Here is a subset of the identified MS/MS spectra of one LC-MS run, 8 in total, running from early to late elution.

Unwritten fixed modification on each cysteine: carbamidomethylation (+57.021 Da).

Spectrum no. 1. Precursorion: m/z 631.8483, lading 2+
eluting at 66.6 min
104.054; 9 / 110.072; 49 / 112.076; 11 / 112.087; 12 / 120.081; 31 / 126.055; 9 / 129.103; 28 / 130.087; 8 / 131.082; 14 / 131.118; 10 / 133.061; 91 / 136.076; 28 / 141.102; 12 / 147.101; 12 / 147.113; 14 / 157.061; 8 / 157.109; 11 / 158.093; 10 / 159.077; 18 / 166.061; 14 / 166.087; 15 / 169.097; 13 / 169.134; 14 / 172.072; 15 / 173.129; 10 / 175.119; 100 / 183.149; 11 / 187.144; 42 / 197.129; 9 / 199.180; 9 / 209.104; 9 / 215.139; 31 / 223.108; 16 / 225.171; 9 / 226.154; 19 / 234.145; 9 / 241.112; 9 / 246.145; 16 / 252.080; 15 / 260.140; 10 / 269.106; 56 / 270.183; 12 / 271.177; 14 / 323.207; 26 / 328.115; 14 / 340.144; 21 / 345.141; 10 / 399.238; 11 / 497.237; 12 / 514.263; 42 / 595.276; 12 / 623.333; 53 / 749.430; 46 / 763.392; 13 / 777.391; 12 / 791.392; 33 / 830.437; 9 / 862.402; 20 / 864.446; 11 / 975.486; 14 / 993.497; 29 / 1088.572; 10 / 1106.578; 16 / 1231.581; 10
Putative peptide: RLEDYNALLR (very high, 99%)
PTMs: none | Calculated mass: 1261.6779 Da
Matched peaks:
104.054; 9 (n/a) / 110.072; 49 (n/a) / 112.076; 11 (n/a) / 112.087; 12 (imm R-NH3) / 120.081; 31 (n/a) / 126.055; 9 (n/a) / 129.103; 28 (n/a) / 130.087; 8 (n/a) / 131.082; 14 (n/a) / 131.118; 10 (n/a) / 133.061; 91 (n/a) / 136.076; 28 (imm Y) / 141.102; 12 (n/a) / 147.101; 12 (n/a) / 147.113; 14 (n/a) / 157.061; 8 (n/a) / 157.109; 11 (y1-H2O) / 158.093; 10 (y1-NH3) / 159.077; 18 (n/a) / 166.061; 14 (n/a) / 166.087; 15 (n/a) / 169.097; 13 (n/a) / 169.134; 14 (n/a) / 172.072; 15 (n/a) / 173.129; 10 (n/a) / 175.119; 100 (y1) / 183.149; 11 (n/a) / 187.144; 42 (n/a) / 197.129; 9 (n/a) / 199.180; 9 (n/a) / 209.104; 9 (n/a) / 215.139; 31 (n/a) / 223.108; 16 (n/a) / 225.171; 9 (n/a) / 226.154; 19 (n/a) / 234.145; 9 (n/a) / 241.112; 9 (n/a) / 246.145; 16 (n/a) / 252.080; 15 (n/a) / 260.140; 10 (n/a) / 269.106; 56 (n/a) / 270.183; 12 (n/a) / 271.177; 14 (y2-NH3) / 323.207; 26 (n/a) / 328.115; 14 (n/a) / 340.144; 21 (n/a) / 345.141; 10 (n/a) / 399.238; 11 (b3) / 497.237; 12 (b4-NH3) / 514.263; 42 (b4) / 595.276; 12 (n/a) / 623.333; 53 (parent-NH3²⁺) / 749.430; 46 (y6) / 763.392; 13 (n/a) / 777.391; 12 (n/a) / 791.392; 33 (n/a) / 830.437; 9 (n/a) / 862.402; 20 (b7) / 864.446; 11 (y7) / 975.486; 14 (b8) / 993.497; 29 (y8) / 1088.572; 10 (b9) / 1106.578; 16 (y9) / 1231.581; 10 (n/a)
Likely also present: MHAPPKPDDIPVMETSK, 3+, precursor 631.65. Ions: 147.113 = y1 | 234.145 = y2 | 269.106 = b2 | 340.144 = b3 | 595.276 = y5 | 791.392 = y7 | 1231.581 = y11

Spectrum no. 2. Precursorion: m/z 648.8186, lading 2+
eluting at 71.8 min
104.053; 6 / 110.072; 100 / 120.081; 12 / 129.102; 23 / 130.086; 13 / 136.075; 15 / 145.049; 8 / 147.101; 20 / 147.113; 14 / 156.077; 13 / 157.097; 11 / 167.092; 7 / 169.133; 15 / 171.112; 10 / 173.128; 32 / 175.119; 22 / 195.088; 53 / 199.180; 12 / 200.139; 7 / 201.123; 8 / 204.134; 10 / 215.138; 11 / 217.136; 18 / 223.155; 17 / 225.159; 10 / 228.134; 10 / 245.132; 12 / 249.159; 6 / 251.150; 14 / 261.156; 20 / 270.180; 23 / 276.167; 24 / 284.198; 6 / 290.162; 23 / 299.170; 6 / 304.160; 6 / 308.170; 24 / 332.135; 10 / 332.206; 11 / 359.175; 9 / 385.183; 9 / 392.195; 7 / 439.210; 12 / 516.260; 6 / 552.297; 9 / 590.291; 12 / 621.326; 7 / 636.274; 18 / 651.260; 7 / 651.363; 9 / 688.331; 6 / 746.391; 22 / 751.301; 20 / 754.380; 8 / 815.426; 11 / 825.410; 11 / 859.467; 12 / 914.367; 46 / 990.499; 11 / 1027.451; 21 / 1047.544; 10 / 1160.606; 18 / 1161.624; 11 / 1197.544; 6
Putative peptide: VGLLYDNSMER (very high, 99%)
PTMs: none | Calculated mass: 1295.6180 Da | From protein: histone deacetylase (CHLRE_11g467706v5, A0A2K3D7S0) | Location: 141-151
Matched peaks:
104.053; 6 (imm M) / 110.072; 100 (n/a) / 120.081; 12 (n/a) / 129.102; 23 (a2) / 130.086; 13 (n/a) / 136.075; 15 (imm Y) / 145.049; 8 (n/a) / 147.101; 20 (n/a) / 147.113; 14 (n/a) / 156.077; 13 (n/a) / 157.097; 11 (b2) / 167.092; 7 (n/a) / 169.133; 15 (n/a) / 171.112; 10 (n/a) / 173.128; 32 (n/a) / 175.119; 22 (y1) / 195.088; 53 (n/a) / 199.180; 12 (n/a) / 200.139; 7 (n/a) / 201.123; 8 (n/a) / 204.134; 10 (n/a) / 215.138; 11 (n/a) / 217.136; 18 (n/a) / 223.155; 17 (n/a) / 225.159; 10 (n/a) / 228.134; 10 (n/a) / 245.132; 12 (n/a) / 249.159; 6 (n/a) / 251.150; 14 (n/a) / 261.156; 20 (n/a) / 270.180; 23 (b3) / 276.167; 24 (n/a) / 284.198; 6 (int(GLL)) / 290.162; 23 (n/a) / 299.170; 6 (n/a) / 304.160; 6 (y2) / 308.170; 24 (n/a) / 332.135; 10 (n/a) / 332.206; 11 (n/a) / 359.175; 9 (n/a) / 385.183; 9 (n/a) / 392.195; 7 (n/a) / 439.210; 12 (n/a) / 516.260; 6 (n/a) / 552.297; 9 (n/a) / 590.291; 12 (n/a) / 621.326; 7 (n/a) / 636.274; 18 (y5) / 651.260; 7 (n/a) / 651.363; 9 (n/a) / 688.331; 6 (n/a) / 746.391; 22 (n/a) / 751.301; 20 (y6) / 754.380; 8 (n/a) / 815.426; 11 (n/a) / 825.410; 11 (n/a) / 859.467; 12 (n/a) / 914.367; 46 (y7) / 990.499; 11 (n/a) / 1027.451; 21 (y8) / 1047.544; 10 (n/a) / 1160.606; 18 (n/a) / 1161.624; 11 (n/a) / 1197.544; 6 (y10)
Likely also present: HGLMLVGPTMGGK, 2+, precursor 649.34. Ions: 147.113 = y1 | 195.088 = b2 | 204.134 = y2 | 261.156 = y3 | 308.170 = b3 | 392.195 = y4 | 439.210 = b4 | 552.297 = b5 | 590.291 = y6 | 651.363 = b6 | 859.467 = y9 | 1160.606 = y12

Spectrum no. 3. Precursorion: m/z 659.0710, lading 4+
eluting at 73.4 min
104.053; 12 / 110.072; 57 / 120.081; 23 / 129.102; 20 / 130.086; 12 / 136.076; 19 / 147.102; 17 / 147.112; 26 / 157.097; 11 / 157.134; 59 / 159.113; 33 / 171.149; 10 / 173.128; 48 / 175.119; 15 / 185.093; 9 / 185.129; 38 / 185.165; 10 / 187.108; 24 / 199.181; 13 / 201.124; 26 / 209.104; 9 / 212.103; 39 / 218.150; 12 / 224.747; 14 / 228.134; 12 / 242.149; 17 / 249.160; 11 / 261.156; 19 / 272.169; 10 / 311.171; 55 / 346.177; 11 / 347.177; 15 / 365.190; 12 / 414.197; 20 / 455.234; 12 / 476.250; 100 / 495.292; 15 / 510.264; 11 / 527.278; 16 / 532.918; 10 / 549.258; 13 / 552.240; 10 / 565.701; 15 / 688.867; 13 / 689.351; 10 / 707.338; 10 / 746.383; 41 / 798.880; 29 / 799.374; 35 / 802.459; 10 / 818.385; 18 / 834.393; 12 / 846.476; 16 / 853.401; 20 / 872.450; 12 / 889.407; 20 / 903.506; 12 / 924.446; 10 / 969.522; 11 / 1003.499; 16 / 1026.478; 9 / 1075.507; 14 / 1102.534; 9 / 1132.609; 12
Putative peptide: LATSLHEGLDPSTVDAHAEAYGHNK (high, 90%)
PTMs: none | Calculated mass: 2632.2518 Da | From protein: Calcium-transporting ATPase (CHLRE_12g505350v5, A0A2K3D2Z5) | Location: 54-78
Matched peaks:
104.053; 12 (n/a) / 110.072; 57 (imm H) / 120.081; 23 (n/a) / 129.102; 20 (y1-H2O) / 130.086; 12 (y1-NH3) / 136.076; 19 (imm Y) / 147.102; 17 (n/a) / 147.112; 26 (y1) / 157.097; 11 (n/a) / 157.134; 59 (a2) / 159.113; 33 (n/a) / 171.149; 10 (n/a) / 173.128; 48 (n/a) / 175.119; 15 (n/a) / 185.093; 9 (n/a) / 185.129; 38 (b2) / 185.165; 10 (n/a) / 187.108; 24 (n/a) / 199.181; 13 (n/a) / 201.124; 26 (n/a) / 209.104; 9 (n/a) / 212.103; 39 (n/a) / 218.150; 12 (n/a) / 224.747; 14 (n/a) / 228.134; 12 (n/a) / 242.149; 17 (n/a) / 249.160; 11 (n/a) / 261.156; 19 (y2) / 272.169; 10 (n/a) / 311.171; 55 (n/a) / 346.177; 11 (n/a) / 347.177; 15 (n/a) / 365.190; 12 (n/a) / 414.197; 20 (n/a) / 455.234; 12 (y4) / 476.250; 100 (n/a) / 495.292; 15 (n/a) / 510.264; 11 (b10-H2O²⁺) / 527.278; 16 (n/a) / 532.918; 10 (y15³⁺) / 549.258; 13 (y10²⁺) / 552.240; 10 (n/a) / 565.701; 15 (n/a) / 688.867; 13 (n/a) / 689.351; 10 (n/a) / 707.338; 10 (n/a) / 746.383; 41 (n/a) / 798.880; 29 (y15²⁺) / 799.374; 35 (y15²⁺ M+1) / 802.459; 10 (n/a) / 818.385; 18 (y7) / 834.393; 12 (n/a) / 846.476; 16 (n/a) / 853.401; 20 (n/a) / 872.450; 12 (n/a) / 889.407; 20 (y8) / 903.506; 12 (n/a) / 924.446; 10 (n/a) / 969.522; 11 (n/a) / 1003.499; 16 (n/a) / 1026.478; 9 (y9) / 1075.507; 14 (n/a) / 1102.534; 9 (n/a) / 1132.609; 12 (n/a)

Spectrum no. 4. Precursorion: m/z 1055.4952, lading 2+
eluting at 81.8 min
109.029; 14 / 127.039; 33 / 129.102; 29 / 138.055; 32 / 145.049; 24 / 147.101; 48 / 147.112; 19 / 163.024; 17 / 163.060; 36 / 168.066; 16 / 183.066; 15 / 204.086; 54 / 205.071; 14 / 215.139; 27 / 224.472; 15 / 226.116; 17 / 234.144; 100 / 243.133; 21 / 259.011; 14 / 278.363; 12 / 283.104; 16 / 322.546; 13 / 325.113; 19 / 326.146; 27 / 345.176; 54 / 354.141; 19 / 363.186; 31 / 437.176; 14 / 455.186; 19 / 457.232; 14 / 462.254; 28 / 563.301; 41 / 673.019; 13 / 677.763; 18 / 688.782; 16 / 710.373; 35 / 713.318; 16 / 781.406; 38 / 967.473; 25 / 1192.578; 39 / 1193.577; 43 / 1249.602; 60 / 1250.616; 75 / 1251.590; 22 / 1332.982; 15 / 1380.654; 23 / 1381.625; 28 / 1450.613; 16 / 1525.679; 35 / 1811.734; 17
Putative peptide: LEGGGATGSMGPQGEAFTVESK (very high, 99%)
PTMs: none | Calculated mass: 2108.9684 Da | From protein: Uncharacterized protein (CHLRE_01g025400v5, A0A2K3E6E5) | Location: 3397-3418
Matched peaks:
109.029; 14 (n/a) / 127.039; 33 (n/a) / 129.102; 29 (y1-H2O) / 138.055; 32 (n/a) / 145.049; 24 (n/a) / 147.101; 48 (n/a) / 147.112; 19 (y1) / 163.024; 17 (n/a) / 163.060; 36 (n/a) / 168.066; 16 (n/a) / 183.066; 15 (n/a) / 204.086; 54 (n/a) / 205.071; 14 (n/a) / 215.139; 27 (a2) / 224.472; 15 (n/a) / 226.116; 17 (n/a) / 234.144; 100 (y2) / 243.133; 21 (b2) / 259.011; 14 (n/a) / 278.363; 12 (n/a) / 283.104; 16 (n/a) / 322.546; 13 (n/a) / 325.113; 19 (n/a) / 326.146; 27 (n/a) / 345.176; 54 (y3-H2O) / 354.141; 19 (n/a) / 363.186; 31 (y3) / 437.176; 14 (n/a) / 455.186; 19 (n/a) / 457.232; 14 (n/a) / 462.254; 28 (y4) / 563.301; 41 (y5) / 673.019; 13 (n/a) / 677.763; 18 (n/a) / 688.782; 16 (n/a) / 710.373; 35 (y6) / 713.318; 16 (n/a) / 781.406; 38 (y7) / 967.473; 25 (y9) / 1192.578; 39 (y11) / 1193.577; 43 (y11 M+1) / 1249.602; 60 (y12) / 1250.616; 75 (n/a) / 1251.590; 22 (n/a) / 1332.982; 15 (n/a) / 1380.654; 23 (y13) / 1381.625; 28 (n/a) / 1450.613; 16 (n/a) / 1525.679; 35 (n/a) / 1811.734; 17 (n/a)

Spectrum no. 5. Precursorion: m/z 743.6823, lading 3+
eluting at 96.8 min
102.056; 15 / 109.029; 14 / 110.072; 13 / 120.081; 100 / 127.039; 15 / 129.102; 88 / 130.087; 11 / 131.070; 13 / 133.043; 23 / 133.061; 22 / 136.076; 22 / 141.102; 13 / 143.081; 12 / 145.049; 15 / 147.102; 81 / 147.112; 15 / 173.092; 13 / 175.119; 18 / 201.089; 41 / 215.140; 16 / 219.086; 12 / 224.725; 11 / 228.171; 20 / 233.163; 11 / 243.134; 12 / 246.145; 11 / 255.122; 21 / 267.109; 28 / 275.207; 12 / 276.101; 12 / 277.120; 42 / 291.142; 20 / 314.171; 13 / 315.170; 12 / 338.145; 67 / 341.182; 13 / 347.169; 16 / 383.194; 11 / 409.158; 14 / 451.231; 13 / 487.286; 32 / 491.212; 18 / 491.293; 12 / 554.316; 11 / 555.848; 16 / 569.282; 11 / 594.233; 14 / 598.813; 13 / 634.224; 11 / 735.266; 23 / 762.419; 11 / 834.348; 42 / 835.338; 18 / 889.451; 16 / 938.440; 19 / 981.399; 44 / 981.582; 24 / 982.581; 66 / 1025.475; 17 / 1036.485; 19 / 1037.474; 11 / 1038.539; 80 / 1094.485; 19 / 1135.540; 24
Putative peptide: RSDCDTVFIVCNFQPDKK (high, 90%)
PTMs: only the fixed ones | Calculated mass: 2228.0354 Da | From protein: Flagellar associated protein (CHLRE_12g536600v5, A0A2K3D574) | Location: 2216-2233
Matched peaks:
102.056; 15 (n/a) / 109.029; 14 (n/a) / 110.072; 13 (n/a) / 120.081; 100 (imm F) / 127.039; 15 (n/a) / 129.102; 88 (y1-H2O) / 130.087; 11 (y1-NH3) / 131.070; 13 (n/a) / 133.043; 23 (imm C(cam)) / 133.061; 22 (n/a) / 136.076; 22 (n/a) / 141.102; 13 (n/a) / 143.081; 12 (n/a) / 145.049; 15 (n/a) / 147.102; 81 (n/a) / 147.112; 15 (y1) / 173.092; 13 (n/a) / 175.119; 18 (n/a) / 201.089; 41 (n/a) / 215.140; 16 (n/a) / 219.086; 12 (n/a) / 224.725; 11 (n/a) / 228.171; 20 (n/a) / 233.163; 11 (n/a) / 243.134; 12 (n/a) / 246.145; 11 (n/a) / 255.122; 21 (n/a) / 267.109; 28 (n/a) / 275.207; 12 (y2) / 276.101; 12 (n/a) / 277.120; 42 (n/a) / 291.142; 20 (n/a) / 314.171; 13 (n/a) / 315.170; 12 (n/a) / 338.145; 67 (n/a) / 341.182; 13 (int(PDK)) / 347.169; 16 (n/a) / 383.194; 11 (n/a) / 409.158; 14 (b7-NH3²⁺) / 451.231; 13 (n/a) / 487.286; 32 (y4) / 491.212; 18 (b8²⁺) / 491.293; 12 (n/a) / 554.316; 11 (n/a) / 555.848; 16 (n/a) / 569.282; 11 (n/a) / 594.233; 14 (n/a) / 598.813; 13 (n/a) / 634.224; 11 (b5) / 735.266; 23 (b6) / 762.419; 11 (y6) / 834.348; 42 (b7) / 835.338; 18 (n/a) / 889.451; 16 (n/a) / 938.440; 19 (n/a) / 981.399; 44 (b8) / 981.582; 24 (n/a) / 982.581; 66 (n/a) / 1025.475; 17 (n/a) / 1036.485; 19 (y8) / 1037.474; 11 (n/a) / 1038.539; 80 (n/a) / 1094.485; 19 (b9) / 1135.540; 24 (y9)

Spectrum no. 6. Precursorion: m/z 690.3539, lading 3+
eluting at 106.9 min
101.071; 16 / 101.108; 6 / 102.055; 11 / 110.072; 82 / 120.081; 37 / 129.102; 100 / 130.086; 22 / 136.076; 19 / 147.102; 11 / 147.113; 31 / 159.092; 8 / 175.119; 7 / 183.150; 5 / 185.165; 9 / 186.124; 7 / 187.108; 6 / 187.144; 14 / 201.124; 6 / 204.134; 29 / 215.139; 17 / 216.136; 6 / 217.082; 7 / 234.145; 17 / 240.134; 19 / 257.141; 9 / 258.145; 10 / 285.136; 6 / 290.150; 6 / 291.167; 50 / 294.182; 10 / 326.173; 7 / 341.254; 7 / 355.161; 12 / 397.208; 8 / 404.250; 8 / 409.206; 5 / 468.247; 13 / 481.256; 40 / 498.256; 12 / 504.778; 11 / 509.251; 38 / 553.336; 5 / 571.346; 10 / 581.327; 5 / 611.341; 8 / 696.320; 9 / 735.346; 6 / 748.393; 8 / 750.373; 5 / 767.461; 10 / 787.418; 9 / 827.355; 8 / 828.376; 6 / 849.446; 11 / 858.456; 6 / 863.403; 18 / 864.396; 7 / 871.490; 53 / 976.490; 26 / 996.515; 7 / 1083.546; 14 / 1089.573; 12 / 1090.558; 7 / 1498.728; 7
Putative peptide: KETLVSEAQSFTHLTYSK (high, 90%)
PTMs: none | Calculated mass: 2068.0477 Da
Matched peaks:
101.071; 16 (imm Q) / 101.108; 6 (a1) / 102.055; 11 (imm E) / 110.072; 82 (imm H) / 120.081; 37 (imm F) / 129.102; 100 (y1-H2O) / 130.086; 22 (y1-NH3) / 136.076; 19 (imm Y) / 147.102; 11 (n/a) / 147.113; 31 (y1) / 159.092; 8 (n/a) / 175.119; 7 (n/a) / 183.150; 5 (n/a) / 185.165; 9 (n/a) / 186.124; 7 (n/a) / 187.108; 6 (n/a) / 187.144; 14 (n/a) / 201.124; 6 (n/a) / 204.134; 29 (n/a) / 215.139; 17 (n/a) / 216.136; 6 (y2-H2O) / 217.082; 7 (n/a) / 234.145; 17 (y2) / 240.134; 19 (b2-H2O) / 257.141; 9 (n/a) / 258.145; 10 (b2) / 285.136; 6 (n/a) / 290.150; 6 (n/a) / 291.167; 50 (n/a) / 294.182; 10 (n/a) / 326.173; 7 (n/a) / 341.254; 7 (n/a) / 355.161; 12 (n/a) / 397.208; 8 (y3) / 404.250; 8 (n/a) / 409.206; 5 (n/a) / 468.247; 13 (n/a) / 481.256; 40 (n/a) / 498.256; 12 (y4) / 504.778; 11 (n/a) / 509.251; 38 (n/a) / 553.336; 5 (b5-H2O) / 571.346; 10 (b5) / 581.327; 5 (n/a) / 611.341; 8 (y5) / 696.320; 9 (n/a) / 735.346; 6 (n/a) / 748.393; 8 (y6) / 750.373; 5 (n/a) / 767.461; 10 (n/a) / 787.418; 9 (b7) / 827.355; 8 (n/a) / 828.376; 6 (n/a) / 849.446; 11 (y7) / 858.456; 6 (b8) / 863.403; 18 (n/a) / 864.396; 7 (n/a) / 871.490; 53 (n/a) / 976.490; 26 (n/a) / 996.515; 7 (y8) / 1083.546; 14 (y9) / 1089.573; 12 (n/a) / 1090.558; 7 (n/a) / 1498.728; 7 (y13)
Likely also present: KLVTLENNQSLMSAEDFK, 3+, precursor 689.69. Ions: 294.182 = y2 | 341.254 = b3 | 409.206 = y3 | 696.320 = y6 | 827.355 = y7

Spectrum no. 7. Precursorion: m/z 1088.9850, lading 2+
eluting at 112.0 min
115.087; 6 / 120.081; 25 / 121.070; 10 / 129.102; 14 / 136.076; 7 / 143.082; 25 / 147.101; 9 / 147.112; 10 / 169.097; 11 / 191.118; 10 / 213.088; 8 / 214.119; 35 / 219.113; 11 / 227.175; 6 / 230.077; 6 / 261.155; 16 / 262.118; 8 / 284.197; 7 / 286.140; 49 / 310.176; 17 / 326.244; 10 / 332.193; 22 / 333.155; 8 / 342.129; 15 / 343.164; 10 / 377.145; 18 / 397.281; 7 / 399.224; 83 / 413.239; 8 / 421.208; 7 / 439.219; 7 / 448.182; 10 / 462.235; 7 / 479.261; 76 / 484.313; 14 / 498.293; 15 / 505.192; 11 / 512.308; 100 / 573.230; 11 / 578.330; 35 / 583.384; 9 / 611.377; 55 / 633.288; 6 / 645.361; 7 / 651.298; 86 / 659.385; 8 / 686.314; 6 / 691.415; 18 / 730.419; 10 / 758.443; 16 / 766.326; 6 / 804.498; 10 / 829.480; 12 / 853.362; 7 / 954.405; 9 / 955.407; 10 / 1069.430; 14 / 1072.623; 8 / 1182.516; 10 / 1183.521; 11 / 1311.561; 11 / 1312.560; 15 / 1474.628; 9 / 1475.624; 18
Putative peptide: AAAFNDLYELDTSDPDEYK (very high, 99%)
PTMs: none | Calculated mass: 2175.9484 Da
Matched peaks:
115.087; 6 (a2) / 120.081; 25 (imm F) / 121.070; 10 (n/a) / 129.102; 14 (y1-H2O) / 136.076; 7 (imm Y) / 143.082; 25 (b2) / 147.101; 9 (n/a) / 147.112; 10 (y1) / 169.097; 11 (n/a) / 191.118; 10 (n/a) / 213.088; 8 (n/a) / 214.119; 35 (b3) / 219.113; 11 (n/a) / 227.175; 6 (n/a) / 230.077; 6 (n/a) / 261.155; 16 (n/a) / 262.118; 8 (n/a) / 284.197; 7 (n/a) / 286.140; 49 (n/a) / 310.176; 17 (y2) / 326.244; 10 (n/a) / 332.193; 22 (n/a) / 333.155; 8 (int(AFN)) / 342.129; 15 (int(PDE)) / 343.164; 10 (int(NDL)) / 377.145; 18 (int(FND)) / 397.281; 7 (n/a) / 399.224; 83 (n/a) / 413.239; 8 (n/a) / 421.208; 7 (y3-H2O) / 439.219; 7 (y3) / 448.182; 10 (int(AFND)) / 462.235; 7 (n/a) / 479.261; 76 (n/a) / 484.313; 14 (n/a) / 498.293; 15 (n/a) / 505.192; 11 (int(PDEY)) / 512.308; 100 (n/a) / 573.230; 11 (b6-NH3) / 578.330; 35 (n/a) / 583.384; 9 (n/a) / 611.377; 55 (n/a) / 633.288; 6 (y5-H2O) / 645.361; 7 (n/a) / 651.298; 86 (y5) / 659.385; 8 (n/a) / 686.314; 6 (b7-NH3) / 691.415; 18 (n/a) / 730.419; 10 (n/a) / 758.443; 16 (n/a) / 766.326; 6 (y6) / 804.498; 10 (n/a) / 829.480; 12 (n/a) / 853.362; 7 (y7) / 954.405; 9 (y8) / 955.407; 10 (y8 M+1) / 1069.430; 14 (y9) / 1072.623; 8 (n/a) / 1182.516; 10 (y10) / 1183.521; 11 (y10 M+1) / 1311.561; 11 (y11) / 1312.560; 15 (y11 M+1) / 1474.628; 9 (y12) / 1475.624; 18 (n/a)

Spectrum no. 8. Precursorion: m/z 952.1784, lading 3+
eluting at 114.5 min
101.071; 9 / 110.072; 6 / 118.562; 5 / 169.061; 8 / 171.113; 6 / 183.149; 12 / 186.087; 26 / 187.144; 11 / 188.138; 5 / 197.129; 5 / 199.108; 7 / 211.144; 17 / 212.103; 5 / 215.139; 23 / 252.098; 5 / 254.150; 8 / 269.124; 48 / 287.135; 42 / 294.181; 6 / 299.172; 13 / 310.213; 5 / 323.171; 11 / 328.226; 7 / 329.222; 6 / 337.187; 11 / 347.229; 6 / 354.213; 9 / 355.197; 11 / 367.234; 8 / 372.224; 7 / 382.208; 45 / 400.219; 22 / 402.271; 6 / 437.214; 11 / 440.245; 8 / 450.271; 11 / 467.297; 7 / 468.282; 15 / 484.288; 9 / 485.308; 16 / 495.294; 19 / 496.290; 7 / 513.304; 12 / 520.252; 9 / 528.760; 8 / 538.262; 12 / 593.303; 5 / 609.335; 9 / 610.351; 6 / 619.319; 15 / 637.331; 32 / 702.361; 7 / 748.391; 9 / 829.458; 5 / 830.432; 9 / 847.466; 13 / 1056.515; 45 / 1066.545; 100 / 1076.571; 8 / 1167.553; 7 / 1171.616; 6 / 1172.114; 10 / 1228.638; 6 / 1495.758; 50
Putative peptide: GQTLLPLPPQNTVPTLQPEQSMHSLK (high, 90%)
PTMs: none | Calculated mass: 2853.5059 Da
Matched peaks:
101.071; 9 (imm Q) / 110.072; 6 (imm H) / 118.562; 5 (n/a) / 169.061; 8 (b2-NH3) / 171.113; 6 (int(PT-CO)) / 183.149; 12 (int(LP-CO)) / 186.087; 26 (b2) / 187.144; 11 (int(TL-CO)) / 188.138; 5 (n/a) / 197.129; 5 (int(VP)) / 199.108; 7 (int(PT)) / 211.144; 17 (int(LP)) / 212.103; 5 (n/a) / 215.139; 23 (int(TL)) / 252.098; 5 (n/a) / 254.150; 8 (n/a) / 269.124; 48 (b3-H2O) / 287.135; 42 (b3) / 294.181; 6 (n/a) / 299.172; 13 (n/a) / 310.213; 5 (int(TLL-H2O)) / 323.171; 11 (int(PPQ)) / 328.226; 7 (int(TLL)) / 329.222; 6 (y3-H2O) / 337.187; 11 (n/a) / 347.229; 6 (y3) / 354.213; 9 (n/a) / 355.197; 11 (n/a) / 367.234; 8 (n/a) / 372.224; 7 (a4) / 382.208; 45 (b4-H2O) / 400.219; 22 (b4) / 402.271; 6 (n/a) / 437.214; 11 (int(PPQN)) / 440.245; 8 (n/a) / 450.271; 11 (n/a) / 467.297; 7 (n/a) / 468.282; 15 (n/a) / 484.288; 9 (y4) / 485.308; 16 (a5) / 495.294; 19 (b5-H2O) / 496.290; 7 (n/a) / 513.304; 12 (b5) / 520.252; 9 (y9-NH3²⁺) / 528.760; 8 (y9²⁺) / 538.262; 12 (int(PPQNT)) / 593.303; 5 (n/a) / 609.335; 9 (n/a) / 610.351; 6 (b6) / 619.319; 15 (n/a) / 637.331; 32 (int(PPQNTV)) / 702.361; 7 (y6) / 748.391; 9 (n/a) / 829.458; 5 (n/a) / 830.432; 9 (n/a) / 847.466; 13 (n/a) / 1056.515; 45 (y9) / 1066.545; 100 (y19²⁺) / 1076.571; 8 (n/a) / 1167.553; 7 (y10-NH3) / 1171.616; 6 (y21²⁺) / 1172.114; 10 (y21²⁺ M+1) / 1228.638; 6 (n/a) / 1495.758; 50 (y13)

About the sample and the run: Origin (species): Chlamydomonas reinhardtii. The study asks how different transition zone proteins control the protein composition of cilia in Chlamydomonas reinhardtii. Cilia were isolated from wild type and three transition zone mutants (tctn1, cep290, nphp4) and profiled by label-free proteomics. Enzyme: trypsin. These are HCD spectra acquired on Q Exactive HF.